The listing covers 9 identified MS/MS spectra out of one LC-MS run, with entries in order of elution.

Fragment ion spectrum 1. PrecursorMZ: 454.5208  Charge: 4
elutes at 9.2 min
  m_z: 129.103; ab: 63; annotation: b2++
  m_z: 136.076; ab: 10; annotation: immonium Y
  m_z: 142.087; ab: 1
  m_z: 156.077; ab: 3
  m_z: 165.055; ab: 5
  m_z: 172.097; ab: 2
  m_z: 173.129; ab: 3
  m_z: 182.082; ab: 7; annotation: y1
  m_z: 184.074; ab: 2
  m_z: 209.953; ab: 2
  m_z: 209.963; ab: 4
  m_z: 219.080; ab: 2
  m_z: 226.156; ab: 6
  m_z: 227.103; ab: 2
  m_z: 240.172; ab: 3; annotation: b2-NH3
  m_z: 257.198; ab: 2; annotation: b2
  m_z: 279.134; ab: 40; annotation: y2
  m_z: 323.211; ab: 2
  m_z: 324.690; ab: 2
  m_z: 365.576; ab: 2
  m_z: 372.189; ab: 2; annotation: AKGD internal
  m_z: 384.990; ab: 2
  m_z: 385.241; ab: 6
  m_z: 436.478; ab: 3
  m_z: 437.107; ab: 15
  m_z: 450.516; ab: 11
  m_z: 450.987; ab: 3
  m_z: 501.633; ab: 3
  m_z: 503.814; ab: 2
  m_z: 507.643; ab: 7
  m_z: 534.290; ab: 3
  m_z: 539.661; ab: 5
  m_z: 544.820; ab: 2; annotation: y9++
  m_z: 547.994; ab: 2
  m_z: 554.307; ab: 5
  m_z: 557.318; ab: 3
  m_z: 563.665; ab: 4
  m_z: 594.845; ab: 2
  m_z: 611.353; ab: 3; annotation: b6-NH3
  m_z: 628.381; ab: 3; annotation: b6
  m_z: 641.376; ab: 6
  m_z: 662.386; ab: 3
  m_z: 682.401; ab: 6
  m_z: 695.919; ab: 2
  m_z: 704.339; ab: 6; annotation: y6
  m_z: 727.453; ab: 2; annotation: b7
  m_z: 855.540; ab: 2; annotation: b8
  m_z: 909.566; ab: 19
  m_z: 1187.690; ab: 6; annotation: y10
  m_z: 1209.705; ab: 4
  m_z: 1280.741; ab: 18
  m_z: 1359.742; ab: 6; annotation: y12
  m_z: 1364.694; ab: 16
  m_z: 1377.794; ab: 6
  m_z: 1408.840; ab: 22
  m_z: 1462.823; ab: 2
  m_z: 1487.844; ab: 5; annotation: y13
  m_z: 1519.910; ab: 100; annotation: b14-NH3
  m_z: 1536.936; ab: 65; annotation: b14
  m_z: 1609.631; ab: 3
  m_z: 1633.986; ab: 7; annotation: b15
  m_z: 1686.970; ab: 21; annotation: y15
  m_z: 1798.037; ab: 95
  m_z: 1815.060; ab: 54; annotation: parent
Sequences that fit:
#1 KKAKGDVKKKGRPDPY 0.99
Mods: none
Molecular formula: C81H139N25O22
Explained intensity: 57%
Bond coverage: 10 of 15
Neutral mass: 1814.054 Da

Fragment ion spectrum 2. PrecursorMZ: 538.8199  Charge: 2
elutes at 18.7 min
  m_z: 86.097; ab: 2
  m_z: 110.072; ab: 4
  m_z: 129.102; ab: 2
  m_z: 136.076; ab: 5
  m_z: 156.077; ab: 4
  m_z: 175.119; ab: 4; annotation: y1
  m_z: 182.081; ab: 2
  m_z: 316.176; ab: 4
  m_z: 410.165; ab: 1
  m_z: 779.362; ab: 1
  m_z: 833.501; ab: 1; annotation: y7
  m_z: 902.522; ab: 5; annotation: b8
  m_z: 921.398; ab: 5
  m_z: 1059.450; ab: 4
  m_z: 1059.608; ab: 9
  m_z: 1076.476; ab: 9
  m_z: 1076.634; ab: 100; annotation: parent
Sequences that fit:
#1 SRQGVFVKR 0.90
Mods: none
Molecular formula: C47H81N17O12
Explained intensity: 68%
Bond coverage: 2 of 8
Neutral mass: 1075.625 Da

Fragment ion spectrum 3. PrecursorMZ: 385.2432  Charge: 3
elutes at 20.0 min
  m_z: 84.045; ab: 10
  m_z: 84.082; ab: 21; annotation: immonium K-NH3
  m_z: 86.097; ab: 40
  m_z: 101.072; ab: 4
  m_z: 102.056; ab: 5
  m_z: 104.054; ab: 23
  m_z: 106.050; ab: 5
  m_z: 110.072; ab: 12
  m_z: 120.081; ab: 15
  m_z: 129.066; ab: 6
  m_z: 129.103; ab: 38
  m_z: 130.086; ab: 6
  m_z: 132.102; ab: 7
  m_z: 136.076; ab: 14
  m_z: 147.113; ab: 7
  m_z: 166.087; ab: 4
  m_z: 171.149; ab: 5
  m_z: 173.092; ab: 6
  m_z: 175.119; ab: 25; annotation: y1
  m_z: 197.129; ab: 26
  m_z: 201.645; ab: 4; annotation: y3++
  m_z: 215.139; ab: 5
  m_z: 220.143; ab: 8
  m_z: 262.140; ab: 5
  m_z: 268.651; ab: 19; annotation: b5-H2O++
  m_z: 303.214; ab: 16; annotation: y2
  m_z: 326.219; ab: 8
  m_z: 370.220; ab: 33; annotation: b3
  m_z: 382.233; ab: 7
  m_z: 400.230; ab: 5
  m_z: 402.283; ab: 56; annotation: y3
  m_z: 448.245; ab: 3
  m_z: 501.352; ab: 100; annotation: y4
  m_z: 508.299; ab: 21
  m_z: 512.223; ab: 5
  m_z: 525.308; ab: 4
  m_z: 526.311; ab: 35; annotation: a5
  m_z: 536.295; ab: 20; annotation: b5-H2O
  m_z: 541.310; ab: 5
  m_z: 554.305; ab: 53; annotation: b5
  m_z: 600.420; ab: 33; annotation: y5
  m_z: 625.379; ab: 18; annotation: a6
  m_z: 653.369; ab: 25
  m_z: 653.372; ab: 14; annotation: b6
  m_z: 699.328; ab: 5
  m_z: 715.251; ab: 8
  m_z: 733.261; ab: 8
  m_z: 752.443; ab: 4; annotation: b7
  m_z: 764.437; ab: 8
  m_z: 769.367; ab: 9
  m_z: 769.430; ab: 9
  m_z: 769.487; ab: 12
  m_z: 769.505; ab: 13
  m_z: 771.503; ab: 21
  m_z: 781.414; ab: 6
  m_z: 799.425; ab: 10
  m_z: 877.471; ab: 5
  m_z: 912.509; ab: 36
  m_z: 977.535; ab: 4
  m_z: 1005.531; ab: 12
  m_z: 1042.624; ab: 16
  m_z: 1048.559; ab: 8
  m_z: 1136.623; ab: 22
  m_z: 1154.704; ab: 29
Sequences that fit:
#1 VRNPSVVVKR 0.99
Mods: none
Molecular formula: C50H92N18O13
Explained intensity: 44%
Bond coverage: 6 of 9
Neutral mass: 1152.708 Da

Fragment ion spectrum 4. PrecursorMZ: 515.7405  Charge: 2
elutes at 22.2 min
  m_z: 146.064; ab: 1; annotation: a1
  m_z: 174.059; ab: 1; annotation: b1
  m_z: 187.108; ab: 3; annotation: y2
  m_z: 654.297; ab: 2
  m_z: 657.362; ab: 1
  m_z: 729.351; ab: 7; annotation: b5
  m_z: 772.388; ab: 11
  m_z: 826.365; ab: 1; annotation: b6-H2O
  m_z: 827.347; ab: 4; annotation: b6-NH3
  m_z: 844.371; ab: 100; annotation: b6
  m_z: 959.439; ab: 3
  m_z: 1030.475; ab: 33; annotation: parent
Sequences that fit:
#1 [Acetyl]-MQRRDDPA 0.90
Mods: acetylation on the N-terminus
Molecular formula: C40H67N15O15S
Explained intensity: 90%
Bond coverage: 3 of 7
Neutral mass: 1029.466 Da

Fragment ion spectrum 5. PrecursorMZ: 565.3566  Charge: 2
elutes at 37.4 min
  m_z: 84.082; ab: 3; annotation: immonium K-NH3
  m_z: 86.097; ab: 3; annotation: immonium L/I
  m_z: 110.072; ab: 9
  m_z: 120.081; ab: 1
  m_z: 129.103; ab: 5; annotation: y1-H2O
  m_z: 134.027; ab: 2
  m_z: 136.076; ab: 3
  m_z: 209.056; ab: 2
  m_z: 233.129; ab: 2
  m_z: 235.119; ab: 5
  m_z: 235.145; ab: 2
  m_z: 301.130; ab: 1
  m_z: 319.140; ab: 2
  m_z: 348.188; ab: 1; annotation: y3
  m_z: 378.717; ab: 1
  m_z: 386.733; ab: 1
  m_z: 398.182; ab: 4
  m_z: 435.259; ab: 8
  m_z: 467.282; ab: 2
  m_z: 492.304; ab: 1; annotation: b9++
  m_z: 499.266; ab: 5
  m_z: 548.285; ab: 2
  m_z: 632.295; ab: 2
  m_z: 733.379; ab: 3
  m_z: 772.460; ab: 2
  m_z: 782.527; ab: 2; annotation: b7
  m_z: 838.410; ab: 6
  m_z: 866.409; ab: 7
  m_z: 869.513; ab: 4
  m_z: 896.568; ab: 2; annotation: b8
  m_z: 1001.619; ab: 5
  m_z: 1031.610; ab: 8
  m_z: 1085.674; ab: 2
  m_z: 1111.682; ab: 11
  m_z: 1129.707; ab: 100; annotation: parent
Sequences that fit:
#1 TRIKIGLNSK 0.90
Mods: none
Molecular formula: C49H92N16O14
Explained intensity: 54%
Bond coverage: 3 of 9
Neutral mass: 1128.699 Da
Probably mixed in: PYHPHPHVF [z=2] - b3 398.182, y4 499.266, b5 632.295, y6 733.379, b7 866.409

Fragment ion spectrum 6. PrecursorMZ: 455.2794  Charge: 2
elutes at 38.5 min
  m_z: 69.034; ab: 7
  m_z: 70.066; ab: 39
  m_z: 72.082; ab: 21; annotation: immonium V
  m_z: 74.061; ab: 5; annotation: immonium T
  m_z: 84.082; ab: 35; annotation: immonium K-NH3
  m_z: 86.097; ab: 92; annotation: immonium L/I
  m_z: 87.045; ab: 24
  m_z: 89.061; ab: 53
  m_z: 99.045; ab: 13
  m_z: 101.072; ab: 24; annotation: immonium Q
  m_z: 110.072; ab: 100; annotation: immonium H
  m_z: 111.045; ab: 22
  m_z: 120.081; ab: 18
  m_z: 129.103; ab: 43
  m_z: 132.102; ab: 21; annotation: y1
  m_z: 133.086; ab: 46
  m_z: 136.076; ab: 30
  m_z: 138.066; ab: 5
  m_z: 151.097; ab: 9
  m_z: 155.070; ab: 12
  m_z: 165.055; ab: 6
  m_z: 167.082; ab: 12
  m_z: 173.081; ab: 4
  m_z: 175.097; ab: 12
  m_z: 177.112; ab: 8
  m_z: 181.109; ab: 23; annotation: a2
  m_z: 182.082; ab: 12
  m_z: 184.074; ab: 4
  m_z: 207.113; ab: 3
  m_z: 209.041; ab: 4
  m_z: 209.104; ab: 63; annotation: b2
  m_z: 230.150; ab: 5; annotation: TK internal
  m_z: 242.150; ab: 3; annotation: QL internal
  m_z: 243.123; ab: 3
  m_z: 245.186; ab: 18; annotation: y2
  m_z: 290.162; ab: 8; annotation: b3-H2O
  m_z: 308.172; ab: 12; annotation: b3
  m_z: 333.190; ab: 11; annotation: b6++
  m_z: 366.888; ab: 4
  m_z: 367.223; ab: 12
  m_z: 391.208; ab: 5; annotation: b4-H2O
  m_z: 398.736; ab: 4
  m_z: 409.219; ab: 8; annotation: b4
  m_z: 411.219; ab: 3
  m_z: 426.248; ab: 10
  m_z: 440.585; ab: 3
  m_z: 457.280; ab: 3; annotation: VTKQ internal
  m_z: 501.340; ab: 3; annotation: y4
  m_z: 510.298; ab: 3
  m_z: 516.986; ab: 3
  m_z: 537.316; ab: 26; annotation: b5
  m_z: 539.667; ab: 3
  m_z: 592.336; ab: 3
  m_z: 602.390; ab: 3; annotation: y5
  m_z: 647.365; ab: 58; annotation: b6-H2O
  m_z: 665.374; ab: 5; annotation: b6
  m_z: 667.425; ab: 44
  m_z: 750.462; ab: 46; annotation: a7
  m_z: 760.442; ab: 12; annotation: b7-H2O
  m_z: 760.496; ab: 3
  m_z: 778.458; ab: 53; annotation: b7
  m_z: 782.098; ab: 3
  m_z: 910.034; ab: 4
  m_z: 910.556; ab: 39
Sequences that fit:
#1 HAVTKQLL 0.99
Mods: none
Molecular formula: C41H72N12O11
Explained intensity: 55%
Bond coverage: 6 of 7
Neutral mass: 908.544 Da

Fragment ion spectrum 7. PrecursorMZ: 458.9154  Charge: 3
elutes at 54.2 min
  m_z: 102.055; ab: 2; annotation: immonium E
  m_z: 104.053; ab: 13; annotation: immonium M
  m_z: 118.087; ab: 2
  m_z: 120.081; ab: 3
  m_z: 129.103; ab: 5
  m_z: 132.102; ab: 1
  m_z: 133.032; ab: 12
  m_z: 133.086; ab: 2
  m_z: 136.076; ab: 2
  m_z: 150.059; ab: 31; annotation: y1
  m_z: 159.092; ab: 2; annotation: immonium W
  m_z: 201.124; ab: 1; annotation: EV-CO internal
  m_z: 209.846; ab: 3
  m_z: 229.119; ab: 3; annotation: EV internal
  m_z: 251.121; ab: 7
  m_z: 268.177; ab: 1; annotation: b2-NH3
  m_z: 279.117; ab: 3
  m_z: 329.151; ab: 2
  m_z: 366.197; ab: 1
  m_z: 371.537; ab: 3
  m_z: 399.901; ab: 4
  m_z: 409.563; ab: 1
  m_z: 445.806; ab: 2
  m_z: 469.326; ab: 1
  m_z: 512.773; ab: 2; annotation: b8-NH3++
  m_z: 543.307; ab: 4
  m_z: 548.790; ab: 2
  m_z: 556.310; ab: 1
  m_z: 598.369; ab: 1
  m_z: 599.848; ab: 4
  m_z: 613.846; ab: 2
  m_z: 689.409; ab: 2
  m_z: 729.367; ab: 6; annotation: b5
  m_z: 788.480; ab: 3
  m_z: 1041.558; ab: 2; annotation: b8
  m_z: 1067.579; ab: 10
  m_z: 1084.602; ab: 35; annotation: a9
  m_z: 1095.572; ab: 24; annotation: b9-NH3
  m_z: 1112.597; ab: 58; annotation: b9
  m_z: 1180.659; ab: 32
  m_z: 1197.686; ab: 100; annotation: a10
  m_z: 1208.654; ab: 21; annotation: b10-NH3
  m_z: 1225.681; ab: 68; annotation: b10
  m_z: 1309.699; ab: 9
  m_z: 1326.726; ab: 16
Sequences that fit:
#1 KRWEEVRGALM 0.90
Mods: none
Molecular formula: C60H99N19O16S
Explained intensity: 72%
Bond coverage: 4 of 10
Neutral mass: 1373.724 Da

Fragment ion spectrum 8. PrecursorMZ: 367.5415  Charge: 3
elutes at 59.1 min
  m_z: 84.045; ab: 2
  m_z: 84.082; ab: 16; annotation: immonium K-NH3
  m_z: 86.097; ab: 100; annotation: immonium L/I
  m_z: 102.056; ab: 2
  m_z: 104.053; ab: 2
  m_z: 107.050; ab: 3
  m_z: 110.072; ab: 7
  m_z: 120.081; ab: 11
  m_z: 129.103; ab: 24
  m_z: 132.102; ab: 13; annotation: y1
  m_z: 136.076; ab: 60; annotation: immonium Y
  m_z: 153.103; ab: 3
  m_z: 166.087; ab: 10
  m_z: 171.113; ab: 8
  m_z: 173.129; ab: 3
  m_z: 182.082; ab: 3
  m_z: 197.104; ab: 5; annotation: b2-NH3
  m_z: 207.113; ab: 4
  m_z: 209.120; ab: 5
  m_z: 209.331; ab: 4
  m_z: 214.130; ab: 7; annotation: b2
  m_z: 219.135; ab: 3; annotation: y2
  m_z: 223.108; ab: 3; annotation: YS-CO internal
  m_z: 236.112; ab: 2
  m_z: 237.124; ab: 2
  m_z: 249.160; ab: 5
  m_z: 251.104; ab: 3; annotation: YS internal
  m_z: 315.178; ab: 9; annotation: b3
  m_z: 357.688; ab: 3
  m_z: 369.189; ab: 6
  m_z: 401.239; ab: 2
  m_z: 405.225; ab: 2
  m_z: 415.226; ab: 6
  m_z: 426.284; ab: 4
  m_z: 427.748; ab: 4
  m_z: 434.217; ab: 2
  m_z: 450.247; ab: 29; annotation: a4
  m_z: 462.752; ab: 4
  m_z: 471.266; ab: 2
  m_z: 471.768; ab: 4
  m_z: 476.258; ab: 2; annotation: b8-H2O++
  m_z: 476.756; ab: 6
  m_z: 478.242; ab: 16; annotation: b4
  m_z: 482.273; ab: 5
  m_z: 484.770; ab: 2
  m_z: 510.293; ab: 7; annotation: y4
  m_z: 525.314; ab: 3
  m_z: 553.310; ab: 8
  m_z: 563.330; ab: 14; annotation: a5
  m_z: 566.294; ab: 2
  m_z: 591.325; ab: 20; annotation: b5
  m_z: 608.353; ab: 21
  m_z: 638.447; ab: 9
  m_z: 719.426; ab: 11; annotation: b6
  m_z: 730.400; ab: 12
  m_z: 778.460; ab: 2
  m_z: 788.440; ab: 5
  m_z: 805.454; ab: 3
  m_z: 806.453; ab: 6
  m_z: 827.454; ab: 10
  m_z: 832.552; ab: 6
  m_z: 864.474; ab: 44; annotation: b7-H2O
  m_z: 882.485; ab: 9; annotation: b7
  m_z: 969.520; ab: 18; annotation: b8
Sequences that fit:
#1 GRTYLKYSI 0.99
Mods: none
Molecular formula: C51H81N13O14
Explained intensity: 62%
Bond coverage: 7 of 8
Neutral mass: 1099.603 Da

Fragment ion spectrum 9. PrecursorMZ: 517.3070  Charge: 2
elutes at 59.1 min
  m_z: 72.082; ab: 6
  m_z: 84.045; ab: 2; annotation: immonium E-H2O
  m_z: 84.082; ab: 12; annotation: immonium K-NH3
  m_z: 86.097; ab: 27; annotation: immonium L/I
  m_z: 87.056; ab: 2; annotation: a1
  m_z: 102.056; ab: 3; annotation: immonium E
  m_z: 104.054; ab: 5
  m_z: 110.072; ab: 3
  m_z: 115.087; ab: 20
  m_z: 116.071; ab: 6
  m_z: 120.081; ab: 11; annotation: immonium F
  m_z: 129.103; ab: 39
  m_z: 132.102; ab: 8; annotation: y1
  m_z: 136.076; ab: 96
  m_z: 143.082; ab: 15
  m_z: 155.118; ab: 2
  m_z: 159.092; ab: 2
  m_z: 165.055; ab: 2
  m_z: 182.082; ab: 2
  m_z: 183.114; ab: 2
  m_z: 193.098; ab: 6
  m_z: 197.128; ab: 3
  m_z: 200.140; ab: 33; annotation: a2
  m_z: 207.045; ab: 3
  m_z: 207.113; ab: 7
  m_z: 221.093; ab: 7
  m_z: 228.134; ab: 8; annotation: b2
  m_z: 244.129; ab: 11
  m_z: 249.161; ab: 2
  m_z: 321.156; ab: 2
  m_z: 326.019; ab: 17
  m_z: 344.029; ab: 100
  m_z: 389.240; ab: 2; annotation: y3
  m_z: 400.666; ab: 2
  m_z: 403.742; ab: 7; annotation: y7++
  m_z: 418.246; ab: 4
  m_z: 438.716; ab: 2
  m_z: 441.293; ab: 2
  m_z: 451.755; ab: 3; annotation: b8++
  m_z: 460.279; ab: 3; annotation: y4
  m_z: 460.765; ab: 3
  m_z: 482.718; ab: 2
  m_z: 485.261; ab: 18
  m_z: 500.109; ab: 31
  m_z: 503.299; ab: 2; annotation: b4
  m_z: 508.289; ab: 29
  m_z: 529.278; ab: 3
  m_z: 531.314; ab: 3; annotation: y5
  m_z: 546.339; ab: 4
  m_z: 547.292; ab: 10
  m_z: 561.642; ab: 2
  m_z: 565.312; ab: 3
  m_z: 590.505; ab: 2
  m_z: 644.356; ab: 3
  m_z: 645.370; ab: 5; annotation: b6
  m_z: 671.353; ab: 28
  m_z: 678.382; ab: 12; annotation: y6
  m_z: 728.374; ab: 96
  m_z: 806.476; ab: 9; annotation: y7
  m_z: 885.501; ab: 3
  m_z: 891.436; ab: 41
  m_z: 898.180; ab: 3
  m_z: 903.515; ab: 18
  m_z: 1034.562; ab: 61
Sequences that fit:
#1 NLKFAAKEL 0.99
Mods: none
Molecular formula: C48H80N12O13
Explained intensity: 17%
Bond coverage: 6 of 8
Neutral mass: 1032.599 Da

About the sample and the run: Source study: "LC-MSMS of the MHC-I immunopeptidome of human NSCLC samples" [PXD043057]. Origin (species): Homo sapiens. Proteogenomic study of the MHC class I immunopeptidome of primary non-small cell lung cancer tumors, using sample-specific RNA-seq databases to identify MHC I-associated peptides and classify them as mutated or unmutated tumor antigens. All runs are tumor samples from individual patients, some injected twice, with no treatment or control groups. Sample details: material: lung tumor tissue; clinical group: non-small cell lung carcinoma; extract: MHC class I immunoprecipitation (W6/32), eluted peptides. There was no protease digestion in this experiment. These spectra were measured on orbitrap.